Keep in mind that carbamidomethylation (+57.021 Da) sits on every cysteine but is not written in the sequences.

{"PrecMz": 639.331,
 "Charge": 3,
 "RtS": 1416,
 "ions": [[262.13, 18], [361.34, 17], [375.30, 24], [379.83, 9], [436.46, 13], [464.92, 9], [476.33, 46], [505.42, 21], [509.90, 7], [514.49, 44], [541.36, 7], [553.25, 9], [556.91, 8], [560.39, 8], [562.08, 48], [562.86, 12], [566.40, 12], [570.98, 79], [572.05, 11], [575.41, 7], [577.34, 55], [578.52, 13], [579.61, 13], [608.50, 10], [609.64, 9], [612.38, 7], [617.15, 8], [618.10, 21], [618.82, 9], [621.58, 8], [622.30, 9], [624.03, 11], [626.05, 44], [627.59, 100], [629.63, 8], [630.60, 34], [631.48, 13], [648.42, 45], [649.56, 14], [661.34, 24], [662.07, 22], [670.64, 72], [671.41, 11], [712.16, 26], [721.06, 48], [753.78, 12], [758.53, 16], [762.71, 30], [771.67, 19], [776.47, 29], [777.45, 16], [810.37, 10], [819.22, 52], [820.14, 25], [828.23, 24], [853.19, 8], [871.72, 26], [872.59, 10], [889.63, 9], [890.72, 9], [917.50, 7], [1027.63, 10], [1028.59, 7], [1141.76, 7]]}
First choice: RSGPQGTDEVLQATTISR, probability 99%
PTMs: none
Formula: C78H134N26O30
Share of listed intensity explained: 52%
Backbone bonds with an ion: 9 of 17
Protein match: Enoyl-CoA hydratase/isomerase domain-containing protein (Tb11.01.1910, Q383R4)
Species: Trypanosoma brucei
Observed mass: 1914.971 Da
Explained peaks: [(262.13, "y2"), (375.30, "y3"), (464.92, "b9++"), (476.33, "y4"), (505.42, "b10-H2O++"), (514.49, "b10++"), (560.39, "y5-NH3"), (570.98, "b11++"), (577.34, "y5"), (578.52, "y5 isotope"), (617.15, "y11++"), (626.05, "b12-H2O++"), (648.42, "y6"), (649.56, "y6 isotope"), (661.34, "b13-H2O++"), (670.64, "b13++"), (721.06, "b14++"), (771.67, "b15++"), (776.47, "y7"), (777.45, "y7 isotope"), (828.23, "b16++ or y16-H2O++"), (871.72, "b17++ or y17-H2O++"), (889.63, "y8"), (1027.63, "b10"), (1028.59, "b10 isotope")]

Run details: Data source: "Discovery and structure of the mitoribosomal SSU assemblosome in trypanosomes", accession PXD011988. The analysed material came from Trypanosoma brucei brucei TREU927. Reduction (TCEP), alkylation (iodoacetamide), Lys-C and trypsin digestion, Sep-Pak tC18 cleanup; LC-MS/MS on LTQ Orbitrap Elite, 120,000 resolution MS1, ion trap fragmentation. The digest was prepared with trypsin. Analysis was carried out on LTQ Orbitrap Elite. MS2 resolution: low (0.5 m/z tolerance).